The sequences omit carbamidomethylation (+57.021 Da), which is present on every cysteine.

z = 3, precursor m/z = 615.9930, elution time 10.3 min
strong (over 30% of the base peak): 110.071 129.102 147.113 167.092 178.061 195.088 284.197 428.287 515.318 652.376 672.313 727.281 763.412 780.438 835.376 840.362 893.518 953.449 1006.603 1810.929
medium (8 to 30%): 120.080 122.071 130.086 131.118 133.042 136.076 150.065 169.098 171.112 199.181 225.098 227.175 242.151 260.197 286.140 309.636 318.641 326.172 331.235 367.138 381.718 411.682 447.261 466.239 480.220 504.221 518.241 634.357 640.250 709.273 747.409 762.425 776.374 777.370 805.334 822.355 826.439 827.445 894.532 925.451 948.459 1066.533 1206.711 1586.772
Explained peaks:
147.113 → y1
260.197 → y2
331.235 → y3
428.287 → y4
515.318 → y5
652.376 → y6
780.438 → y7
893.518 → y8
447.261 → y8 2+
1006.603 → y9
1206.711 → y11
826.439 → y15 2+
195.088 → b2
367.138 → b4
480.220 → b5
640.250 → b6
727.281 → b7
840.362 → b8
953.449 → b9
1066.533 → b10
1586.772 → b15
129.102 → y1-H2O
130.086 → y1-NH3
762.425 → y7-H2O
763.412 → y7-NH3
381.718 → y7-H2O 2+
709.273 → b7-H2O
822.355 → b8-H2O
411.682 → b8-H2O 2+
167.092 → a2
925.451 → a9
169.098 → PA internal
199.181 → LL-CO internal
225.098 → HS internal
227.175 → LL internal
242.151 → LQ internal
286.140 → GDI internal
466.239 → LQHS internal
110.071 → Imm-H
133.042 → Imm-C(cam)
Sequence: GHGDICSLLLQHSPALK
Match confidence: 99%
Alternative assignments: none in contention
PTMs: only the fixed ones
Matched intensity: 71%
Cleavages seen: 14 of 16
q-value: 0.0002
Observed mass: 1844.957 Da
Residues whose order the peaks leave open: G1-H2, G3-D4

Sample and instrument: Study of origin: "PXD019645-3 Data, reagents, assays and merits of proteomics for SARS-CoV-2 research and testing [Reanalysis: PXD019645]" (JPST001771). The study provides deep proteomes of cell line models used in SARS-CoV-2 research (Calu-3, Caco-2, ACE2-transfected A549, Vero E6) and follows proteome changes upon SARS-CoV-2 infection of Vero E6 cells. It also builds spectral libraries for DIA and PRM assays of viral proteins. The protein sample was treated with trypsin for digestion. Mass spectrometer used: Orbitrap Fusion Lumos.